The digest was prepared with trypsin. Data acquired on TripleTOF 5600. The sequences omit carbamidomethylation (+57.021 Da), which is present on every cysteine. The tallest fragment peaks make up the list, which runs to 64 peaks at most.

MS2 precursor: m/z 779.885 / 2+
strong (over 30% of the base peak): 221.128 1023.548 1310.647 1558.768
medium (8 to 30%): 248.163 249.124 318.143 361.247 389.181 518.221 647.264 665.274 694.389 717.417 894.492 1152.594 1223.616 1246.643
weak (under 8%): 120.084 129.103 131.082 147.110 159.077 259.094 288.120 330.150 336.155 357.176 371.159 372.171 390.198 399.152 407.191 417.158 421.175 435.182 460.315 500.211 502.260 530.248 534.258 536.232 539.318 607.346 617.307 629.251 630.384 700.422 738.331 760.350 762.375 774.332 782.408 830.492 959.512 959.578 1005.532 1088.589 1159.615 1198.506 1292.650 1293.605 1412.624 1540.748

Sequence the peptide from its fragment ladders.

Given a precursor m/z of 779.885 and a charge of 2+, the neutral mass equals 1557.755 Da.

Reading from the C-terminal end, the y series starts at water plus a proton (19.018):
y1 147.110: +128.092 = K
y2 248.163: +101.053 = T
y3 361.247: +113.084 = L/I
y4 460.315: +99.068 = V
y5 607.346: +147.031 = M(+15.99)
y6 694.389: +87.043 = S
y8 894.492: +200.103 = maybe L/I + S, or T + V; order not shown
y9 1023.548: +129.056 = E
y10 1152.594: +129.046 = E
y11 1223.616: +71.022 = A
y12 1310.647: +87.031 = S
Last y ion to whole peptide (MH+): 248.12 = maybe F + T; order not shown

The b series goes from the N-terminus, and its starting value is a proton (1.007):
b2 249.124: +248.117 = maybe F + T; order not shown
b3 336.155: +87.031 = S
b4 407.191: +71.036 = A
b5 536.232: +129.041 = E
b6 665.274: +129.042 = E
b? 1198.506: +533.232 = an unassigned stretch
Subtract the last b ion from the whole peptide (MH+, less water): 342.25 = an unassigned stretch

Reading, N- to C-terminus: [gap 248.117]SAEE[gap 200.103]SM[Oxidation]VLTK (unresolved stretches are given as masses). L is written for L/I.

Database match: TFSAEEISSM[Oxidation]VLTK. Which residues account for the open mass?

248.117 = TF (calculated 248.116)
200.103 = IS (calculated 200.116)
Peptide mass: 1557.760 Da (calculated).

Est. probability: 99%
What each peak is: parent 1558.768, y12 1310.647, a2 221.128, y9 1023.548, y8 894.492, b2 249.124, y10 1152.594, y6 694.389, y11 1223.616, y7-CH4SO 717.417, y2 248.163, y12-CH4SO 1246.643, b6-H2O 647.264, b3-H2O 318.143, b6 665.274, b5-H2O 518.221, y3 361.247, b4-H2O 389.181, b3 336.155, int(SAEE) 417.158, b7-H2O 760.350, y5 607.346, y4 460.315, y8-CH4SO 830.492, imm. F 120.084, b5 536.232, y6-CH4SO 630.384, y11-CH4SO 1159.615, int(SA) 159.077, b11 1198.506, b4 407.191, b12-H2O 1293.605, int(SAE) 288.120, int(SSM[Oxidation]V) 421.175, y1 147.110, y12-H2O 1292.650, y9-H2O 1005.532, int(SA-CO) 131.082, int(EE) 259.094, y1-H2O 129.103